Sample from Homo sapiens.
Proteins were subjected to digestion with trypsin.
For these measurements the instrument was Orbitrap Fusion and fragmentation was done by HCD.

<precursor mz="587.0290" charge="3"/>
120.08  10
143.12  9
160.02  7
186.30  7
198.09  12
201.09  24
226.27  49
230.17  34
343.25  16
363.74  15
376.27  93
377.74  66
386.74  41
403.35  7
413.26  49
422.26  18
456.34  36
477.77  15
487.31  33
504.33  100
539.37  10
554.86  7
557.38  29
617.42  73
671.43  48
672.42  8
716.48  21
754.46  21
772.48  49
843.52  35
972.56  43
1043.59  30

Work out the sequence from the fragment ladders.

Precursor m/z = 587.0290, charge = 3+, neutral mass = 1758.065 Da.

y ladder, read from the C-terminal end, beginning with water plus a proton (19.018):
y1 376.27: +357.25 = K(+229.16)
y2 504.33: +128.06 = Q
y3 617.42: +113.09 = L/I
y4 716.48: +99.06 = V
Step from the final y ion to the whole peptide (MH+): 1042.59 = a gap (residues unknown)

b series from the N-terminal end, starting value H+ (1.007):
b1 343.25: +342.24 = L/I with the terminal +229.16
b2 456.34: +113.09 = L/I
b3 557.38: +101.04 = T
b4 671.43: +114.05 = N
b5 772.48: +101.05 = T
b6 843.52: +71.04 = A
b7 972.56: +129.04 = E
b8 1043.59: +71.03 = A

Answer: the peptide is [TMT6plex]-LITNTAEAVLQK[TMT6plex], with calculated mass 1758.066 Da. The ladders do not distinguish L from I.

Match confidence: 0.99
Annotation: 376.27: y1; 504.33: y2; 617.42: y3; 716.48: y4; 343.25: b1; 456.34: b2; 557.38: b3; 671.43: b4; 772.48: b5; 843.52: b6; 972.56: b7; 1043.59: b8; 487.31: y2-NH3; 539.37: b3-H2O; 754.46: b5-H2O; 201.09: internal AE; 230.17: whole tag